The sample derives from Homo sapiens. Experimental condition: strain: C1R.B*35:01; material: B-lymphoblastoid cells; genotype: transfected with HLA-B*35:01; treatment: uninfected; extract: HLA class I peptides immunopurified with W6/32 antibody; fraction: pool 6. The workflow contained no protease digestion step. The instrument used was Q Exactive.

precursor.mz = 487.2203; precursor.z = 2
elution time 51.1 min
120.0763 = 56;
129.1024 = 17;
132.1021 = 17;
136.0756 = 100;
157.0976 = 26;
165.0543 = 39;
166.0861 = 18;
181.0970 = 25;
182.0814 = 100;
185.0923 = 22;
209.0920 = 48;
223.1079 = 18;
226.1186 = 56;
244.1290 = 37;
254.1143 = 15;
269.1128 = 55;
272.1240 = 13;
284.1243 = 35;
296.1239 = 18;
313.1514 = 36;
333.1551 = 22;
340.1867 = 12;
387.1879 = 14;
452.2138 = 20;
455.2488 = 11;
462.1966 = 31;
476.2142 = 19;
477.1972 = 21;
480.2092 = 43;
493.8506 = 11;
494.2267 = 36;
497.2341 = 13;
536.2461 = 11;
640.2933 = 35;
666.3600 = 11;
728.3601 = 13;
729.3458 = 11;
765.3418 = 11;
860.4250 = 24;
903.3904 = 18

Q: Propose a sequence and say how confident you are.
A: (pyro)-QPSPSPQSY, very high, 99%

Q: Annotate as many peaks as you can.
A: 182.0814 y1 | 269.1128 y2 | 494.2267 y4 | 765.3418 y7 | 209.0920 b2 | 296.1239 b3 | 480.2092 b5 | 476.2142 y4-H2O | 477.1972 y4-NH3 | 462.1966 b5-H2O | 181.0970 a2 | 452.2138 a5 | 157.0976 internal PS-CO | 185.0923 internal PS | 226.1186 internal PQ | 254.1143 internal SPS-H2O | 272.1240 internal SPS | 313.1514 internal SPQ | 497.2341 internal PSPQS | 136.0756 immonium Y